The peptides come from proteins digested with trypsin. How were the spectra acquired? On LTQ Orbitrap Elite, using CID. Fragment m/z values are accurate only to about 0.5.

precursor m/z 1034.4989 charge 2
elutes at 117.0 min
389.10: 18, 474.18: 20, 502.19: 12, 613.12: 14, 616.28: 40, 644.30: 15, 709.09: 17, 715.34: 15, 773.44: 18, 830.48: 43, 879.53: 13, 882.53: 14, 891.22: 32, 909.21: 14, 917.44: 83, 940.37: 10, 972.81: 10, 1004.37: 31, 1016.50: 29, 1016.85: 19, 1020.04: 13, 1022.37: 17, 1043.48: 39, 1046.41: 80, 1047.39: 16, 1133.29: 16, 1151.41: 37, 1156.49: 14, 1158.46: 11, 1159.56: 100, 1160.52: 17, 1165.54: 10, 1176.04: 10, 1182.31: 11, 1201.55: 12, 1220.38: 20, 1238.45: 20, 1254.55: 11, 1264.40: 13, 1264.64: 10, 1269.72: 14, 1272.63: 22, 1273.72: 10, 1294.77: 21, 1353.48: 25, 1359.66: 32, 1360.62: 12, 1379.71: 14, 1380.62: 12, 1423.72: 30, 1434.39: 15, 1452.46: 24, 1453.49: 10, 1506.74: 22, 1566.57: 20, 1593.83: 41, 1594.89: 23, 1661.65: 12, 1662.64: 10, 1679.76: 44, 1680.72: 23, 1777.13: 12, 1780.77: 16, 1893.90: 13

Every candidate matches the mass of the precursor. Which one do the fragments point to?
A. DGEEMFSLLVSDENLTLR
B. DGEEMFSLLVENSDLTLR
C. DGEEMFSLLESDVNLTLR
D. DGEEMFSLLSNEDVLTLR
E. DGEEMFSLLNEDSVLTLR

Option C: DGEEMFSLLESDVNLTLR. How many b and y ions does each candidate match? 16 for A, 14 for B, 22 for C, 14 for D and 15 for E.

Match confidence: 99%
Peak labels: y3 (389.10), y4 (502.19), y5 (616.28), b6 (709.09), y6 (715.34), y7 (830.48), b8-H2O (891.22), b8 (909.21), y8 (917.44), b9-H2O (1004.37), b9 (1022.37), y9 (1046.41), y9 isotope (1047.39), b10 (1151.41), y10 (1159.56), y10 isotope (1160.52), b11-H2O (1220.38), b11 (1238.45), y11 (1272.63), y11 isotope (1273.72), b12 (1353.48), y12 (1359.66), y12 isotope (1360.62), b13 (1452.46), b13 isotope (1453.49), y13 (1506.74), b14 (1566.57), b15-H2O (1661.65), b15 (1679.76), b15 isotope (1680.72), b16 (1780.77), b17 (1893.90)